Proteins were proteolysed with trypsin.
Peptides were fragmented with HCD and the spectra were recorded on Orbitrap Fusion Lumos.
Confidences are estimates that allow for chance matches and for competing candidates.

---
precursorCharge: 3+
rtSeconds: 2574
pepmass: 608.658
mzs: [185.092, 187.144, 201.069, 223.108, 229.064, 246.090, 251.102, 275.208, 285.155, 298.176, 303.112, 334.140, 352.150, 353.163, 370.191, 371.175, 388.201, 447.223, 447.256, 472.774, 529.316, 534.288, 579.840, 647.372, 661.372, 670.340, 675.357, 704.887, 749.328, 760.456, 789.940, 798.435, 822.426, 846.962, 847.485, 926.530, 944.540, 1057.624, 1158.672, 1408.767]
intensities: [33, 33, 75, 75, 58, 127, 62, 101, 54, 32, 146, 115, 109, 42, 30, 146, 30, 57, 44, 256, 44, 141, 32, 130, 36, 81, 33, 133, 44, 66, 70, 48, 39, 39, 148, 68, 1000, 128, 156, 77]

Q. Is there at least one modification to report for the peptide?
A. No modifications to list.

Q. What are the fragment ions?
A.
- int PS, 185.092
- int SY-CO, 223.108
- b2-NH3+, 229.064
- b2+, 246.090
- int SY, 251.102
- y2+, 275.208
- int NGI, 285.155
- int LPS, 298.176
- b3+, 303.112
- int SYT-H2O, 334.140
- int SYT, 352.150
- y4+, 447.256
- y9++, 472.774
- y10++, 529.316
- y5+, 534.288
- y11++, 579.840
- y6+, 647.372
- y12++, 661.372
- y13++, 704.887
- b7-H2O+, 749.328
- y7+, 760.456
- y15++, 789.940
- y16++, 846.962
- y8+, 847.485
- y9-H2O+, 926.530
- y9+, 944.540
- y10+, 1057.624
- y11+, 1158.672
- y13+, 1408.767

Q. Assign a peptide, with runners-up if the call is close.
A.
1) MNGISYTLPSLLSGDKK (prob. 99%)

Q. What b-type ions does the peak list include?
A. b2 and b3.

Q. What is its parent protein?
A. Phosphatidylserine decarboxylase proenzyme 1, mitochondrial (PSD1, G0SGZ1, Chaetomium thermophilum), residues 262 to 278.

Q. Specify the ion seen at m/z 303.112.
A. The identity of the m/z 303.112 peak is b3+: the first 3 residues (MNG), charge 1+.